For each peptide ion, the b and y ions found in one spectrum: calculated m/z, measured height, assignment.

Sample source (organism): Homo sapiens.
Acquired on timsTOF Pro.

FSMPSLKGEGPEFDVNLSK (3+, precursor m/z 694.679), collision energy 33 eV
m=461.272;h=999 = y4, m=560.340;h=359 = y5, m=675.367;h=273 = y6, m=822.436;h=312 = y7, m=858.944;h=671 = y16(2+),
m=951.478;h=164 = y8, m=967.980;h=765 = y18(2+), m=968.461;h=554 = b18(2+), m=1034.498;h=312 = b10, m=1291.616;h=570 = y12

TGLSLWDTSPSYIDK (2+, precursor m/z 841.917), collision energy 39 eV
m=359.193;h=486 = b4, m=472.277;h=477 = b5, m=538.287;h=601 = y4, m=625.319;h=778 = y5, m=658.356;h=557 = b6,
m=722.372;h=327 = y6, m=809.404;h=752 = y7, m=874.430;h=610 = b8, m=910.452;h=583 = y8, m=1025.479;h=999 = y9,
m=1211.558;h=433 = y10, m=1324.642;h=548 = y11, m=1411.674;h=699 = y12

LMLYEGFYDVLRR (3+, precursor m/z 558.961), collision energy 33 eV
m=245.132;h=473 = b2, m=513.280;h=575 = y8(2+), m=543.373;h=247 = y4, m=659.333;h=854 = y10(2+), m=715.875;h=580 = y11(2+),
m=781.395;h=999 = y12(2+), m=821.463;h=301 = y6, m=1154.595;h=317 = y9

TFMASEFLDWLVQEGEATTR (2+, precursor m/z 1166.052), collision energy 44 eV
m=451.201;h=999 = b4, m=763.358;h=543 = y7, m=990.485;h=445 = y9, m=1042.455;h=478 = b9, m=1103.569;h=217 = y10

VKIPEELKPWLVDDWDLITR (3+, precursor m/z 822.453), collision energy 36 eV
m=228.171;h=905 = b2, m=341.255;h=751 = b3, m=469.289;h=982 = b8(2+), m=567.350;h=512 = b5, m=716.367;h=538 = y11(2+),
m=764.893;h=999 = y12(2+), m=828.941;h=546 = y13(2+), m=982.512;h=683 = b16(2+), m=1039.054;h=785 = b17(2+), m=1063.052;h=734 = y17(2+),
m=1119.594;h=512 = y18(2+), m=1220.704;h=623 = b10, m=1528.779;h=623 = y12

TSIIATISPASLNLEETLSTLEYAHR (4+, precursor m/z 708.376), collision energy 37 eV
m=486.292;h=765 = b5, m=488.746;h=553 = y8(2+), m=546.278;h=453 = y4, m=660.333;h=999 = y11(2+), m=675.321;h=553 = y5,
m=787.456;h=524 = b8, m=788.405;h=333 = y6, m=889.453;h=326 = y7, m=938.476;h=411 = y16(2+), m=976.485;h=524 = y8,
m=1022.521;h=673 = y18(2+), m=1089.569;h=482 = y9, m=1190.616;h=574 = y10, m=1319.659;h=142 = y11, m=1561.786;h=298 = y13

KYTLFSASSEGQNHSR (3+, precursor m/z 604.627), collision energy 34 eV
m=262.151;h=270 = y2, m=399.210;h=950 = y3, m=506.297;h=270 = b4, m=513.253;h=205 = y4, m=641.311;h=950 = y5,
m=653.366;h=827 = b5, m=698.333;h=999 = y6, m=710.334;h=631 = y13(2+), m=740.398;h=581 = b6, m=760.858;h=647 = y14(2+),
m=811.435;h=524 = b7, m=827.375;h=647 = y7, m=914.407;h=655 = y8, m=1001.440;h=377 = y9, m=1072.477;h=336 = y10,
m=1159.509;h=450 = y11, m=1306.577;h=483 = y12

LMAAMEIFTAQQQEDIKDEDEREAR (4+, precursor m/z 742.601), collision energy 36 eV
m=245.132;h=744 = b2, m=316.169;h=553 = b3, m=387.206;h=574 = b4, m=510.223;h=730 = y8(2+), m=574.271;h=999 = y9(2+),
m=630.813;h=617 = y10(2+), m=688.326;h=879 = y11(2+), m=752.847;h=638 = y12(2+), m=775.369;h=638 = y6, m=816.877;h=78 = y13(2+),
m=880.906;h=680 = y14(2+), m=904.412;h=460 = y7, m=907.442;h=340 = b8, m=944.935;h=468 = y15(2+), m=980.454;h=539 = y16(2+),
m=1030.978;h=531 = y17(2+), m=1032.492;h=545 = b18(2+), m=1104.512;h=574 = y18(2+), m=1161.054;h=631 = y19(2+), m=1291.095;h=198 = y21(2+)

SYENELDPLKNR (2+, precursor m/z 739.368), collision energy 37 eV
m=251.103;h=528 = b2, m=380.145;h=320 = b3, m=623.231;h=641 = b5, m=627.394;h=820 = y5, m=742.421;h=999 = y6,
m=851.342;h=603 = b7, m=855.505;h=264 = y7, m=984.547;h=594 = y8, m=1098.590;h=603 = y9, m=1227.633;h=584 = y10

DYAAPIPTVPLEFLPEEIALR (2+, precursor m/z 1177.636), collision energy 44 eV
m=279.098;h=999 = b2, m=350.135;h=442 = b3, m=421.172;h=198 = b4, m=518.225;h=496 = b5, m=631.309;h=549 = b6,
m=730.409;h=381 = y6, m=827.462;h=511 = y7, m=829.409;h=534 = b8, m=928.477;h=511 = b9, m=940.546;h=412 = y8,
m=1426.794;h=191 = y12

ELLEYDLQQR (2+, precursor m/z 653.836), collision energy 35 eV
m=356.218;h=999 = b3, m=431.236;h=457 = y3, m=544.320;h=278 = y4, m=659.347;h=599 = y5, m=822.410;h=150 = y6,
m=951.453;h=849 = y7, m=1064.537;h=635 = y8

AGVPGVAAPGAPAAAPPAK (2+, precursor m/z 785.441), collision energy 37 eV
m=228.134;h=999 = b3, m=325.187;h=603 = b4, m=382.208;h=439 = b5, m=412.255;h=336 = y4, m=481.277;h=568 = b6,
m=483.293;h=448 = y5, m=623.351;h=422 = b8, m=722.420;h=775 = y8, m=848.462;h=517 = b11, m=947.531;h=982 = y11,
m=1018.568;h=603 = y12, m=1089.605;h=689 = y13, m=1158.627;h=680 = b15, m=1188.674;h=482 = y14

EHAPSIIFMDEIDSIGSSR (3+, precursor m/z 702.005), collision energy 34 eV
m=338.146;h=488 = b3, m=349.183;h=453 = y3, m=374.703;h=558 = b7(2+), m=406.204;h=929 = y4, m=448.237;h=359 = b8(2+),
m=519.289;h=281 = y5, m=571.271;h=386 = b10(2+), m=605.274;h=429 = y11(2+), m=606.321;h=304 = y6, m=635.315;h=999 = b6,
m=678.809;h=367 = y12(2+), m=692.334;h=183 = b12(2+), m=721.348;h=823 = y7, m=748.399;h=519 = b7, m=834.432;h=265 = y8,
m=895.467;h=304 = b8, m=963.474;h=129 = y9, m=965.449;h=133 = b18(2+), m=1026.508;h=187 = b9, m=1078.501;h=207 = y10,
m=1209.542;h=78 = y11, m=1356.610;h=172 = y12, m=1585.720;h=74 = b14

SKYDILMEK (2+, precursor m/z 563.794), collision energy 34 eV
m=407.196;h=510 = y3, m=494.225;h=306 = b4, m=520.280;h=311 = y4, m=607.309;h=377 = b5, m=633.364;h=433 = y5,
m=720.393;h=387 = b6, m=748.391;h=662 = y6, m=851.433;h=408 = b7, m=911.454;h=999 = y7